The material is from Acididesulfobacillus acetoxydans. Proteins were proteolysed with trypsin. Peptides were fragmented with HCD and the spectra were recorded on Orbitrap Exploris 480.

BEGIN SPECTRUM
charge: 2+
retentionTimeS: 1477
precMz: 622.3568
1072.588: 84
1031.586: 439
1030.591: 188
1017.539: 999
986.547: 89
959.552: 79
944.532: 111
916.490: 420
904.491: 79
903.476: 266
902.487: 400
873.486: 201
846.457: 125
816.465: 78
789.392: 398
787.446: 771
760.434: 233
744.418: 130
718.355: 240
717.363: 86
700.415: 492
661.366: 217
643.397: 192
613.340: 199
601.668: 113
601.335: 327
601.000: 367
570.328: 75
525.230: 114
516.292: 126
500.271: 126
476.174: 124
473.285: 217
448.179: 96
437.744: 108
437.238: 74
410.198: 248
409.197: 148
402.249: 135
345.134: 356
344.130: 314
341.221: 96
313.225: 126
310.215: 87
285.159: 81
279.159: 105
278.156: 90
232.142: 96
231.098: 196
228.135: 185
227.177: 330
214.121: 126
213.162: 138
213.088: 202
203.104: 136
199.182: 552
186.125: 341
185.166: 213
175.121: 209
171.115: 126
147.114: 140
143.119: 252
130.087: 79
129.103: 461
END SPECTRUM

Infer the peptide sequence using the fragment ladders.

The neutral mass calculated from the precursor m/z 622.3568 and charge 2+ is 1242.699 Da.

We read the y series from the C-terminus, starting from water plus a proton (19.018):
y1 175.121: +156.103 = R
y2 232.142: +57.021 = G
y4 402.249: +170.107 = a gap (could be A + V, or G + L/I, in either order)
y5 473.285: +71.036 = A
y7 643.397: +170.112 = a gap (could be A + V, or G + L/I, in either order)
y8 700.415: +57.018 = G
y9 787.446: +87.031 = S
y10 916.490: +129.044 = E
y11 1017.539: +101.049 = T
Last y -> MH+ (whole peptide): 226.17 = tentatively L/I + L/I

Combined: <226.17>TESG<170.112>A<170.107>GR. These steps give only the mass of each gap.

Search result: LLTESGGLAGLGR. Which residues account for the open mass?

LL weighs 226.168, for the gap of 226.17.
GL weighs 170.106, for the gap of 170.112.
GL weighs 170.106, for the gap of 170.107.
The whole peptide comes to 1242.693 Da, against 1242.699 measured.

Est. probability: 0.99
Peak identities: 175.12 [y1], 199.18 [a2], 227.18 [b2], 228.14 [internal-GGL], 232.14 [y2], 310.22 [b3-H2O], 402.25 [y4], 473.29 [y5], 500.27 [y11-H2O++], 643.40 [y7], 700.42 [y8], 787.45 [y9], 916.49 [y10], 1017.54 [y11]